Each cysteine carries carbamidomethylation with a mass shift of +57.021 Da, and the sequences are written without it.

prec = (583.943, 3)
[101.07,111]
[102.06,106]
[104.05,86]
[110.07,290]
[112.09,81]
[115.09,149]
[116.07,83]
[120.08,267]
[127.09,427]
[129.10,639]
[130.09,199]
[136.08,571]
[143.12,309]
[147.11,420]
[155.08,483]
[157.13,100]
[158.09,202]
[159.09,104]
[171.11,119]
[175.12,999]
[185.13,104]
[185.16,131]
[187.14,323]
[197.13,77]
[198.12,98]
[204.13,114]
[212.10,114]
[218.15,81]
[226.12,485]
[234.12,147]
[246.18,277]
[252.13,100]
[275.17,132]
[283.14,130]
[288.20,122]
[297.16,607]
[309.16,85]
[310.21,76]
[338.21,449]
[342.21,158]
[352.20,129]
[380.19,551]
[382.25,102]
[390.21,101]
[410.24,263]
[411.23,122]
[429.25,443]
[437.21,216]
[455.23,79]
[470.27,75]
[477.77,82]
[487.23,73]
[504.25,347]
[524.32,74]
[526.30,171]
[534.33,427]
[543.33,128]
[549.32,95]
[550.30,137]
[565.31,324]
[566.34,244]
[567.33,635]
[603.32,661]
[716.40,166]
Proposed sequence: GLDM(ox)QSAEDAIVNNTR
Confidence: fairly confident
Mods: oxidation on M4; Molecular formula: C69H116N22O29S; Monoisotopic mass: 1748.7999 Da; Backbone bonds with an ion: 6 of 15; Taxon: Neurospora crassa; Neutral mass: 1748.807 Da; Order not fixed by the main ion series: G1-L2, D3-A10, N14-T15
Peak assignments:
[101.07,111] = Q immonium
[102.06,106] = E immonium
[104.05,86] = M immonium
[110.07,290] = unknown
[112.09,81] = R-NH3 immonium
[115.09,149] = unknown
[116.07,83] = unknown
[120.08,267] = unknown
[127.09,427] = unknown
[129.10,639] = unknown
[130.09,199] = unknown
[136.08,571] = unknown
[143.12,309] = a2
[147.11,420] = unknown
[155.08,483] = unknown
[157.13,100] = unknown
[158.09,202] = y1-NH3
[159.09,104] = unknown
[171.11,119] = b2
[175.12,999] = y1
[185.13,104] = unknown
[185.16,131] = unknown
[187.14,323] = unknown
[197.13,77] = unknown
[198.12,98] = unknown
[204.13,114] = unknown
[212.10,114] = unknown
[218.15,81] = unknown
[226.12,485] = unknown
[234.12,147] = unknown
[246.18,277] = unknown
[252.13,100] = unknown
[275.17,132] = unknown
[283.14,130] = unknown
[288.20,122] = unknown
[297.16,607] = unknown
[309.16,85] = unknown
[310.21,76] = unknown
[338.21,449] = unknown
[342.21,158] = unknown
[352.20,129] = unknown
[380.19,551] = unknown
[382.25,102] = unknown
[390.21,101] = y3
[410.24,263] = unknown
[411.23,122] = unknown
[429.25,443] = unknown
[437.21,216] = unknown
[455.23,79] = unknown
[470.27,75] = unknown
[477.77,82] = unknown
[487.23,73] = y4-NH3
[504.25,347] = y4
[524.32,74] = unknown
[526.30,171] = unknown
[534.33,427] = unknown
[543.33,128] = unknown
[549.32,95] = unknown
[550.30,137] = unknown
[565.31,324] = unknown
[566.34,244] = unknown
[567.33,635] = unknown
[603.32,661] = y5
[716.40,166] = y6

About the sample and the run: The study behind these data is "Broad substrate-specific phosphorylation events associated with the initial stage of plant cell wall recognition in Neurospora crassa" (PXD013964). Origin (species): Neurospora crassa. The sample: strain: FGSC 2489; genotype: wild type; medium: Vogel's salts, pre-grown on 2% sucrose; treatment: glucomannodextrins; dose: 2 mM; time: 2 minute. The digesting enzyme was trypsin. Measurements were performed with Q Exactive as the instrument.